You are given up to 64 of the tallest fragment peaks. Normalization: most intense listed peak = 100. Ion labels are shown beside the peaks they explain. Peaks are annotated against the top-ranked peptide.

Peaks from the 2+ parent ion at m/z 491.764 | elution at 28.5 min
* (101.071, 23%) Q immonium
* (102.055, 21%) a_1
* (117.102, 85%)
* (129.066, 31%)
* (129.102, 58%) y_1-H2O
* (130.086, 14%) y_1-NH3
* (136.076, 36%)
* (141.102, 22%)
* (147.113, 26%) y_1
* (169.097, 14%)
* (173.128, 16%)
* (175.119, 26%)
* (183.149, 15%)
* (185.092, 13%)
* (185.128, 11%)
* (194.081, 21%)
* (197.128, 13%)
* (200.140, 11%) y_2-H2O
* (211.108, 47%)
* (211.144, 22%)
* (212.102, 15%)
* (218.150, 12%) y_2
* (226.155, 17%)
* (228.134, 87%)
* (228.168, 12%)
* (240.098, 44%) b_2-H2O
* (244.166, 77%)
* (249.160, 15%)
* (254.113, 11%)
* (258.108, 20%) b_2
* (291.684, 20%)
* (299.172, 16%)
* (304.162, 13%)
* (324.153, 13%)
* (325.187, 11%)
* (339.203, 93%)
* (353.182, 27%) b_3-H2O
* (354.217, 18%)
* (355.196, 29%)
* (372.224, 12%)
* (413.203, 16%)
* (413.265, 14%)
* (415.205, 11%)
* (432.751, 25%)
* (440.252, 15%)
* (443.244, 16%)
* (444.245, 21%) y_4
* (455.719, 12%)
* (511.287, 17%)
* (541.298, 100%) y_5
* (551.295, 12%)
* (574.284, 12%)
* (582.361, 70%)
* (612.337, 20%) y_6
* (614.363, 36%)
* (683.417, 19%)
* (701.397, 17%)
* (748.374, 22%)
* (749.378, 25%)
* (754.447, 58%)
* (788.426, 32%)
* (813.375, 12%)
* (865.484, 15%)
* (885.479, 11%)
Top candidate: EQLAPPEAK
Match probability: 0.99
Modifications: none
Formula: C43H71N11O15
Theoretical neutral mass: 981.5131 Da
Bonds covered: 6 of 8
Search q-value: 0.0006
Order not fixed by the main ion series: E1-Q2, P6-E7

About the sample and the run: The sample material stems from Drosophila melanogaster. Digestion: trypsin. Peptides were fragmented with HCD and the spectra were recorded on Q Exactive.